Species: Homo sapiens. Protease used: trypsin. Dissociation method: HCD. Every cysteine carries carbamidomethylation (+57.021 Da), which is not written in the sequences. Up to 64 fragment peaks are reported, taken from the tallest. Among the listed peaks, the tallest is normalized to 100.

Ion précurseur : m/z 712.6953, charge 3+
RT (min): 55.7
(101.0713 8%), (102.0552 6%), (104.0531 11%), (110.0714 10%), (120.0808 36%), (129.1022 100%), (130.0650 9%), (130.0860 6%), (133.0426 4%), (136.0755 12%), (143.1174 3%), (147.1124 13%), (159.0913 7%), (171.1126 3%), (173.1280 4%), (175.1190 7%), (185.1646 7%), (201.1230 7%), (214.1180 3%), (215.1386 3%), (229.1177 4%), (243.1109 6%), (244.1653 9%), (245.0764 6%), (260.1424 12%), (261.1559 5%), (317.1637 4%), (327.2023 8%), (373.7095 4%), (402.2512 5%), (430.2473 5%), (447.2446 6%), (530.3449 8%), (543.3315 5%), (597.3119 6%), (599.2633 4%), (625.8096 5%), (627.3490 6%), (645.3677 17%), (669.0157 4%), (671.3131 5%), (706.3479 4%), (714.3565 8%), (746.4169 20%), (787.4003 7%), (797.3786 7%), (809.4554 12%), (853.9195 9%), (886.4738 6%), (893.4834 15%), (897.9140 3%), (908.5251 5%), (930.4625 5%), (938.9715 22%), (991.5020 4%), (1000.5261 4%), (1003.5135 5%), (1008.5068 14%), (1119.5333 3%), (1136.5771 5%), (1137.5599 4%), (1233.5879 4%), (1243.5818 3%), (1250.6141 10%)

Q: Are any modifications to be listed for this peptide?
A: Yes, record deamidation on N14.

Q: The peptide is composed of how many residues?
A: It has 18 residues.

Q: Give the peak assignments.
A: 101.0713 imm. Q | 102.0552 imm. E | 104.0531 imm. M | 120.0808 imm. F | 129.1022 y_1-H2O | 130.0860 y_1-NH3 | 143.1174 int(GL-CO) | 147.1124 y_1 | 171.1126 int(GL) | 201.1230 int(ID-CO) | 214.1180 int(VN) | 229.1177 int(ID) | 243.1109 int(NQ) | 245.0764 int(DE) | 260.1424 b_2 | 261.1559 y_2 | 317.1637 b_3 | 373.7095 y_6^2 | 402.2512 a_4 | 430.2473 b_4 | 447.2446 y_7^2 | 530.3449 y_4 | 543.3315 b_5 | 625.8096 y_10^2 | 645.3677 y_5 | 669.0157 y_17^3 | 746.4169 y_6 | 787.4003 b_7 | 797.3786 y_13^2 | 853.9195 y_14^2 | 886.4738 b_8 | 893.4834 y_7 | 930.4625 y_16-NH3^2 | 938.9715 y_16^2 | 1008.5068 y_8 | 1119.5333 y_9-NH3 | 1136.5771 y_9 | 1233.5879 y_10-NH3 | 1250.6141 y_10

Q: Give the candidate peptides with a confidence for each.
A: MKGLIDEVNQDFTN(+0.98)RINK (95%)